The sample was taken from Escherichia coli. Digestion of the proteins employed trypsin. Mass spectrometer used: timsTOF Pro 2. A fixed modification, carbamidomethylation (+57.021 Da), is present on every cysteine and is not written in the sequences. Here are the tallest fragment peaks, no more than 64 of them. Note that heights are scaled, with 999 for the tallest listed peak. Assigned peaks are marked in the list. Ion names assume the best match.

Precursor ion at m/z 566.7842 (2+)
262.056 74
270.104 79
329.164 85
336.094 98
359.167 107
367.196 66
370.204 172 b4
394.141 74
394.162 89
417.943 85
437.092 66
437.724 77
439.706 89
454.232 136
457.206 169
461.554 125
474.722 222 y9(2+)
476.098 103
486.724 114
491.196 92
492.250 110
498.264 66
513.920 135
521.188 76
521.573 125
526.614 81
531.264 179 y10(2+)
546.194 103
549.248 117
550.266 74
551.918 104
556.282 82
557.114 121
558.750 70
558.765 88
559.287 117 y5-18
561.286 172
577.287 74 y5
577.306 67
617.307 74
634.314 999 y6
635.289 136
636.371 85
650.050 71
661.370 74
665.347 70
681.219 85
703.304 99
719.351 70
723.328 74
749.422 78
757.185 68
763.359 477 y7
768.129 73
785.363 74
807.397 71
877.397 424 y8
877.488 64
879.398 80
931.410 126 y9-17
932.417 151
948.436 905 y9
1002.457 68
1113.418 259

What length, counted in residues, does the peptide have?
11 residues in total.

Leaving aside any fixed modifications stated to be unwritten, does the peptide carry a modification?
Negative.

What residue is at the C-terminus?
Arginine, R.

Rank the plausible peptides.
* AIANEGDISSR | very high, 99%

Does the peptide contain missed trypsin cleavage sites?
The peptide contains none.

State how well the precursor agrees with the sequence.
Theoretical m/z = 566.7833, thus error = +1.6 ppm.